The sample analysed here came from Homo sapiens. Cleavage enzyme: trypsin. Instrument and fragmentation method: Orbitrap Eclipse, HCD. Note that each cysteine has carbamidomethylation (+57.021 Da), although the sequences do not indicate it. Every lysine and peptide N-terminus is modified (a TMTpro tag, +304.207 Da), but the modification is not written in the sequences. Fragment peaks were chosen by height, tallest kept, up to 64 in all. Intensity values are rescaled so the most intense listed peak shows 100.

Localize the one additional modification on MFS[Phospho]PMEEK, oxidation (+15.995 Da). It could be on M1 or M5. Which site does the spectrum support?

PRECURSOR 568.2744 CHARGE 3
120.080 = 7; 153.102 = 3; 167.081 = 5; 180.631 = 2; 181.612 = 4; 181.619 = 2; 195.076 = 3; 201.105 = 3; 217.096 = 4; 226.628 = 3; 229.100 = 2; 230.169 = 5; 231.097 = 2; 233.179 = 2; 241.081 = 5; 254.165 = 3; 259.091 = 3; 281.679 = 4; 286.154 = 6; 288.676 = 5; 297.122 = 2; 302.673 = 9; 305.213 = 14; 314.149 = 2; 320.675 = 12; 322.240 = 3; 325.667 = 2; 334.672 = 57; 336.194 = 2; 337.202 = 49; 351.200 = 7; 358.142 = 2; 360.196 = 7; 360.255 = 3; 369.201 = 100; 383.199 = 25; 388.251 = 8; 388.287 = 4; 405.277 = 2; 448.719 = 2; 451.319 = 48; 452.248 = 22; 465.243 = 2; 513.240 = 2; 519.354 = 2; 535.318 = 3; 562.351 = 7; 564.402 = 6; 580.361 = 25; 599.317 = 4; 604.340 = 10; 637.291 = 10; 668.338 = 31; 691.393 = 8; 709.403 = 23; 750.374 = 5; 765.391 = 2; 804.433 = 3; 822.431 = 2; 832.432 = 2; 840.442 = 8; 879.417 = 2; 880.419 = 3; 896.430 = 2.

What is seen for b1 at 452.248, b2 at 599.317 and y4 at 840.442 fits M1 and does not fit M5. It is on M1, making the peptide M[Oxidation]FS[Phospho]PMEEK.

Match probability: 0.99
Fragment assignments:
* 451.319 = y1
* 668.338 = b3-H3PO4
* 580.361 = y2
* 709.403 = y3
* 452.248 = b1
* 305.213 = cleaved tag
* 840.442 = y4
* 691.393 = y3-H2O
* 562.351 = y2-H2O
* 120.080 = imm F
* 281.679 = y2-H2O++
* 599.317 = b2
* 535.318 = b2-CH4SO
* 896.430 = b5-H3PO4
* 822.431 = y4-H2O
* 358.142 = internal PME
* 765.391 = b4-H3PO4